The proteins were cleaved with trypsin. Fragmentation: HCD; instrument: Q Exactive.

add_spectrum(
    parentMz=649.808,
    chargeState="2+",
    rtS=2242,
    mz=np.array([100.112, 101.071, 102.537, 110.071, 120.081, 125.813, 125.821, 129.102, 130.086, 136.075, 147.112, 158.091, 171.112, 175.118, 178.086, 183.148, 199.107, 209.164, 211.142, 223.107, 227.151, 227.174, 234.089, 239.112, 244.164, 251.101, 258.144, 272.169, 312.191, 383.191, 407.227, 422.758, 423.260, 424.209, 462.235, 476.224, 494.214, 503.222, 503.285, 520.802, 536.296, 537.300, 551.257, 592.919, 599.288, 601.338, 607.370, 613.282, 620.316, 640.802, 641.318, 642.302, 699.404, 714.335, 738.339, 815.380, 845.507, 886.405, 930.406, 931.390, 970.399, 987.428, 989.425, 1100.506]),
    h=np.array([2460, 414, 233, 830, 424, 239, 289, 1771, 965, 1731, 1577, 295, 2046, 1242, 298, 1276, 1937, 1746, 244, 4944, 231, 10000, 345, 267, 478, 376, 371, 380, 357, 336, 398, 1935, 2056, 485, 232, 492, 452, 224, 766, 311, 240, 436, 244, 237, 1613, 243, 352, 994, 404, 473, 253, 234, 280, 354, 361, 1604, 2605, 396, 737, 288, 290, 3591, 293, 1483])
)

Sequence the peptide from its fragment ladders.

A precursor at m/z 649.808 with charge 2+ means a neutral mass of 1297.601 Da.

y series, read from the C-terminus, starting from water plus a proton (19.018):
y1 175.118: +156.100 = R
y2 272.169: +97.051 = P
y4 476.224: +204.055 = possibly C + T, or G + M(+15.99) (order not shown)
y5 613.282: +137.058 = H
y6 714.335: +101.053 = T
y7 815.380: +101.045 = T
y8 930.406: +115.026 = D
y9 987.428: +57.022 = G
y10 1100.506: +113.078 = L/I
Last y -> MH+ (whole peptide): 198.10 = possibly P + T (order not shown)

Reading the b ions from the N-terminus, with a proton (1.007) as the start:
b2 199.107: +198.100 = possibly P + T (order not shown)
b3 312.191: +113.084 = L/I

That gives (198.100 Da)LGDTTH(204.055 Da)PR; these steps do not settle the rest. I and L are not distinguished.

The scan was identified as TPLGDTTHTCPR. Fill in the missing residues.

The gap of 198.100 is TP, calculated 198.100.
The gap of 204.055 is TC, calculated 204.057.
Peptide mass: 1297.608 Da (calculated).

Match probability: 99%
Peaks accounted for:
110.071	immonium H
158.091	y1-17
171.112	a2
175.118	y1
199.107	b2
272.169	y2
312.191	b3
383.191	int. PLGD
476.224	y4
494.214	y9^2
599.288	y11^2
613.282	y5
640.802	parent-18^2
714.335	y6
815.380	y7
930.406	y8
970.399	y9-17
987.428	y9
1100.506	y10